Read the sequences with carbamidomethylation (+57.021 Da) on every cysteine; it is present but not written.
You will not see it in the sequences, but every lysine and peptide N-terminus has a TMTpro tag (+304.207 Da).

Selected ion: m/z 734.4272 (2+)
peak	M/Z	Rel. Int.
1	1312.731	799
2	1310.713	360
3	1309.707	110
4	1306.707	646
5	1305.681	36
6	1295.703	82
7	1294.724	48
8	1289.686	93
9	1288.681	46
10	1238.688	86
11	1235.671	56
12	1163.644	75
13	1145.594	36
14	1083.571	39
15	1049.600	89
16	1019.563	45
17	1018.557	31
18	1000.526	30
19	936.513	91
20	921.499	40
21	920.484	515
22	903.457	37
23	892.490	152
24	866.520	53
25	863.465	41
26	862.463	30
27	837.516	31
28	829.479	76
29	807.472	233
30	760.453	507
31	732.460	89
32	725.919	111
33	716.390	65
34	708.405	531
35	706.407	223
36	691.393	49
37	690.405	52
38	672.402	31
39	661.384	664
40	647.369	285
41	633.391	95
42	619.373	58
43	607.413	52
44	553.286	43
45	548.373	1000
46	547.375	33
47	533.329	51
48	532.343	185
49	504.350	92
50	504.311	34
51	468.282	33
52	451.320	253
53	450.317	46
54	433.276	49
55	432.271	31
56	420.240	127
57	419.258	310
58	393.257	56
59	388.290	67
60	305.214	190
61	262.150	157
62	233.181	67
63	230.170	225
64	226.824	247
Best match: NLEVCPK (firm, 99%)
Mods: only the fixed ones
Calculated monoisotopic mass: 1466.8412 Da
Explained intensity: 51%
Cleavages seen: 6 of 6
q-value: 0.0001
Peak annotations: 451.320 y1+, 548.373 y2+, 708.405 y3+, 807.472 y4+, 936.513 y5+, 1049.600 y6+, 419.258 b1+, 532.343 b2+, 661.384 b3+, 760.453 b4+, 920.484 b5+, 903.457 b5-NH3+, 504.350 a2+, 633.391 a3+, 732.460 a4+, 892.490 a5+, 725.919 precursor-NH3++, 305.214 tag ion

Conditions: Proteins were subjected to digestion with trypsin. MS used: Orbitrap Fusion Lumos.